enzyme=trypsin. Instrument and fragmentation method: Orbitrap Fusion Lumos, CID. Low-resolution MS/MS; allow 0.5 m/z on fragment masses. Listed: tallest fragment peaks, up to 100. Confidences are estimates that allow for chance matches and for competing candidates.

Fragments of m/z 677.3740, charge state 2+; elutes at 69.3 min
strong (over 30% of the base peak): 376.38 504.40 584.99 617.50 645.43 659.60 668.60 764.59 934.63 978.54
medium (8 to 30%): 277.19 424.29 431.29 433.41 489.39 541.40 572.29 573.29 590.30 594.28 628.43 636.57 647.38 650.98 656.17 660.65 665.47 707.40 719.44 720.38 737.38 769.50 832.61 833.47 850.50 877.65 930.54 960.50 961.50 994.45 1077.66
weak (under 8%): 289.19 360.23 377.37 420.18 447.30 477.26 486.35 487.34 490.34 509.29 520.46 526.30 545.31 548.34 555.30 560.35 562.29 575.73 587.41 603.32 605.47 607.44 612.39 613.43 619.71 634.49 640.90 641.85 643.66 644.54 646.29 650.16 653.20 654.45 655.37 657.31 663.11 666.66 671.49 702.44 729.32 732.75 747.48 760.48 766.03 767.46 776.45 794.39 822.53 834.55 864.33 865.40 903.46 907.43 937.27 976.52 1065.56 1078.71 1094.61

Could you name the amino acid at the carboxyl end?
That is lysine (K).

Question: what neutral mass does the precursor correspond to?
1352.733 Da, where the mass equals 2 times (m/z − 1.00728).

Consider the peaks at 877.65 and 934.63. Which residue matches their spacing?
Gap: 56.98 | Match: glycine (G) | Residue mass: 57.02

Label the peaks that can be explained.
376.38 = y1 +K(+229.16); 504.40 = y2 +Q; 617.50 = y3 +L; 764.59 = y4 +F; 877.65 = y5 +L; 934.63 = y6 +G; 541.40 = y7²⁺ +M(+15.99); 584.99 = y8²⁺ +S; 420.18 = b4; 477.26 = b5 +G; 590.30 = b6 +L; 737.38 = b7 +F; 850.50 = b8 +L; 978.54 = b9 +Q; 486.35 = y2-H2O; 487.34 = y2-NH3; 747.48 = y4-NH3; 572.29 = b6-H2O; 573.29 = b6-NH3; 719.44 = b7-H2O; 720.38 = b7-NH3; 833.47 = b8-NH3; 960.50 = b9-H2O; 961.50 = b9-NH3; 562.29 = a6; 822.53 = a8; 668.60 = prec-H2O²⁺; 377.37 = y1 isotope; 834.55 = b8-NH3 isotope

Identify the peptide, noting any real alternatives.
ANSM(+15.99)GLFLQK(+229.16)
Assignment confidence: 0.99

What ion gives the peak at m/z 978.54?
Peak at m/z 978.54, assigned b9: the first 9 residues (ANSMGLFLQ), charge 1+.

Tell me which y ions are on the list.
y1, y2, y3, y4, y5, y6, y7 and y8.

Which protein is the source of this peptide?
Squalene synthase (FDFT1, P37268), residues 204 to 213.